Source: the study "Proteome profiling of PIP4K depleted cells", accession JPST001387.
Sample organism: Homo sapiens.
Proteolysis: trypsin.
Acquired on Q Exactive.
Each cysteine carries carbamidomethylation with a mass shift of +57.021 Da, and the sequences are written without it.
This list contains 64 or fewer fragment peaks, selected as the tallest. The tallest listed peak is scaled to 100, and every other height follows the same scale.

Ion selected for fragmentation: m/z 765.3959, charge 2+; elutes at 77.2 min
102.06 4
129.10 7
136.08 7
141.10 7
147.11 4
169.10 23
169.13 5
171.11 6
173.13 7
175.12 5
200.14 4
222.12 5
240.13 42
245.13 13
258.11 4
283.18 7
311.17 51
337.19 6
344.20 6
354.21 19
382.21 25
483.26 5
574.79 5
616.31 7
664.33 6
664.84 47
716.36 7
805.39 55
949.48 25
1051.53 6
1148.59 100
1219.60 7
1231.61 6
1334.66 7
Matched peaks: y1 (175.12) | y8 (805.39) | y10 (1051.53) | y11 (1148.59) | b2 (169.10) | b3 (240.13) | b4 (311.17) | b5 (382.21) | b3-H2O (222.12) | a2 (141.10) | a4 (283.18) | a5 (354.21) | int PF (245.13) | int PFV (344.20)
Candidates: {"APAAAPFVPFSGGGQR": 0.90}
Mods: none
Chemical formula: C70H104N20O19
Theoretical neutral mass: 1528.7787 Da
Matched intensity: 68%
Bonds covered: 7 of 15
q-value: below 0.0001
Protein match: Tether containing UBX domain for GLUT4 (ASPSCR1, Q9BZE9)
Precursor neutral mass: 1528.777 Da